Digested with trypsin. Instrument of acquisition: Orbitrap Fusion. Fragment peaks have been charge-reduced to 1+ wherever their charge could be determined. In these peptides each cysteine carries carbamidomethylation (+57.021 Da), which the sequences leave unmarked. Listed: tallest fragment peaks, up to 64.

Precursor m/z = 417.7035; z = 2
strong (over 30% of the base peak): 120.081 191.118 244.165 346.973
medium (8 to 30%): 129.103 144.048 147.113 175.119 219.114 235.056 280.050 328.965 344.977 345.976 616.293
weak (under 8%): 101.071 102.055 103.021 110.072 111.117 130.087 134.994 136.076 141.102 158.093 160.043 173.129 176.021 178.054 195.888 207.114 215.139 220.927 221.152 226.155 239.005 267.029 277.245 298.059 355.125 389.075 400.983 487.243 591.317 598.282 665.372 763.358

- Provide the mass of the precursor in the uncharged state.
  Take the m/z, subtract 1.00728, multiply what remains by 2, and you get 833.392 Da.

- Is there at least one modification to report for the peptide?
  None.

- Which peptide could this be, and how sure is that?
  AFEQDPK 99%

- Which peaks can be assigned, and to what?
  101.071 [immonium Q] | 102.055 [immonium E] | 120.081 [immonium F] | 129.103 [y1-H2O] | 130.087 [y1-NH3] | 147.113 [y1] | 191.118 [a2] | 219.114 [b2] | 226.155 [y2-H2O] | 244.165 [y2] | 487.243 [y4] | 598.282 [y5-H2O] | 616.293 [y5] | 763.358 [y6]

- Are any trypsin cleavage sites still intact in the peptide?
  No site was missed.

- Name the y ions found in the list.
  y1, y2, y4, y5 and y6.

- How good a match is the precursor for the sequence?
  Calc. m/z 417.7032, error +0.6 ppm.

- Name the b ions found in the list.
  b2.